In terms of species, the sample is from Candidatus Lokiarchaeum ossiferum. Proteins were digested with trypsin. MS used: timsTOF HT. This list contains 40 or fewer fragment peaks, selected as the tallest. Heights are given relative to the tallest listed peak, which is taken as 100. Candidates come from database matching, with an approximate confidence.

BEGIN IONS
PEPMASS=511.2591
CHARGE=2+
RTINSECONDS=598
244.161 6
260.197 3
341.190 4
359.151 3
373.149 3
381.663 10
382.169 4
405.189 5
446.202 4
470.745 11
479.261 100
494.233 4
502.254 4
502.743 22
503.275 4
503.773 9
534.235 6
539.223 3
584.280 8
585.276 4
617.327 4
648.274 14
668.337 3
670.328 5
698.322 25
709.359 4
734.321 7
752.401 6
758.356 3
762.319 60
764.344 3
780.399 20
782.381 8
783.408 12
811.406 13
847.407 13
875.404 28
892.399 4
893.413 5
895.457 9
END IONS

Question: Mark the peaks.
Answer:
* 260.197 = y2 +LK
* 617.327 = y5 +ENN
* 405.189 = b3 +RTM[+15.9949]
* 534.235 = b4 +E
* 648.274 = b5 +N
* 762.319 = b6 +N
* 381.663 = b6^2
* 875.404 = b7 +L
* 847.407 = y7-H2O
* 584.280 = b5-CH4SO
* 698.322 = b6-CH4SO
* 373.149 = b6-NH3^2
* 811.406 = b7-CH4SO
* 734.321 = a6
* 479.261 = precursor-CH4SO^2
* 502.254 = precursor-H2O^2
* 502.743 = precursor-NH3^2

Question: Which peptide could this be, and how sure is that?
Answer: RTM[+15.9949]ENNLK
How sure: near certain